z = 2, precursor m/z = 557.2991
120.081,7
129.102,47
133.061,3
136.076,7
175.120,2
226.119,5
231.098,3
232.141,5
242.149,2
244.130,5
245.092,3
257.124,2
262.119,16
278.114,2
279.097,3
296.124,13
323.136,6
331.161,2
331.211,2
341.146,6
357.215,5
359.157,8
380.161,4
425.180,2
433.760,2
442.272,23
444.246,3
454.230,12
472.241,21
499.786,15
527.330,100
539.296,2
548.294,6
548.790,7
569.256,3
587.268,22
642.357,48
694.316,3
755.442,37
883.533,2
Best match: DDKLDPVVGR
How sure: 99%
Alternative assignments: none in contention
Theoretical neutral mass: 1112.5826 Da
Precursor error: +1.0 ppm
Cleavages seen: 8 of 9
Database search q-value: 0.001
Precursor neutral mass: 1112.584 Da
Order not shown by the fragments: P6-V7
Assigned peaks: y1 +R = 175.120, y2 +G = 232.141, y3 +V = 331.211, y5 +PV = 527.330, y6 +D = 642.357, y7 +L = 755.442, y8 +K = 883.533, y8++ = 442.272, y9++ +D = 499.786, b3 +DDK = 359.157, b4 +L = 472.241, b5 +D = 587.268, y8-NH3++ = 433.760, b3-H2O = 341.146, b4-H2O = 454.230, b5-H2O = 569.256, a3 = 331.161, a4 = 444.246, parent-H2O++ = 548.294, parent-NH3++ = 548.790, int. DK = 244.130, int. DKL = 357.215

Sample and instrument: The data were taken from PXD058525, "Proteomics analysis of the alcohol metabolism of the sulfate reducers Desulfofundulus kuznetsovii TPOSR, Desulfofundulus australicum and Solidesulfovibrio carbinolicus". Conditions of this sample: organism: Desulfofundulus kuznetsovii; strain: TPOSR; material: cells; genotype: wild type; treatment: electron donor: butanol; dose: 5 mM; medium: sulfate basal medium with cobalt and vitamin B12; time: mid-exponential phase; setting: 55 °C. Digestion: trypsin. Acquisition details: instrument Orbitrap Exploris 480, fragmentation HCD.